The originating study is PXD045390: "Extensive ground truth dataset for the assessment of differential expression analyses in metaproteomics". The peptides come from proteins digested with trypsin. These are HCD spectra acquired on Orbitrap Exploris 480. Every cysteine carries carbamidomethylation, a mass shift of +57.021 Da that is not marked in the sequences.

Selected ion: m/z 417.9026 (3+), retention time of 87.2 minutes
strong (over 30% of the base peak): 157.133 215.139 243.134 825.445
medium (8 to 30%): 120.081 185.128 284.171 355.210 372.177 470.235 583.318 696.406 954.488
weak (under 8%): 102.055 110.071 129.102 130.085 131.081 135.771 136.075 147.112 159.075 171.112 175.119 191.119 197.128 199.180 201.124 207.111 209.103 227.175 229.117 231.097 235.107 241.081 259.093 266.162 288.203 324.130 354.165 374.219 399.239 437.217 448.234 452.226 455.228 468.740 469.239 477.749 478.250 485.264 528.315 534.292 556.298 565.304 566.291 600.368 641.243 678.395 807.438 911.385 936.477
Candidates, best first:
1) AIIEEILDAHK - 99%
Modifications: none
Formula: C56H94N14O18
Precursor error: -0.9 ppm
Matched intensity: 87%
Bonds covered: 9 of 10
Peak annotations:
102.055,imm. E
110.071,imm. H
129.102,y(1)-H2O
130.085,y(1)-NH3
147.112,y(1)
157.133,a(2)
185.128,b(2)
199.180,internal II-CO
201.124,internal LD-CO
209.103,internal AH
215.139,internal IE-CO
227.175,internal II
229.117,internal LD
231.097,internal EE-CO
241.081,internal EE-H2O
243.134,internal IE
259.093,internal EE
266.162,y(2)-H2O
284.171,y(2)
324.130,internal DAH
354.165,internal IEE-H2O
355.210,y(3)
372.177,internal IEE
437.217,internal LDAH
452.226,y(4)-H2O
468.740,y(8)-H2O++
469.239,y(8)-NH3++
470.235,y(4)
477.749,y(8)++
485.264,internal IIEE
534.292,y(9)++
556.298,b(5)
565.304,y(5)-H2O
566.291,y(5)-NH3
583.318,y(5)
678.395,y(6)-H2O
696.406,y(6)
807.438,y(7)-H2O
825.445,y(7)
936.477,y(8)-H2O
954.488,y(8)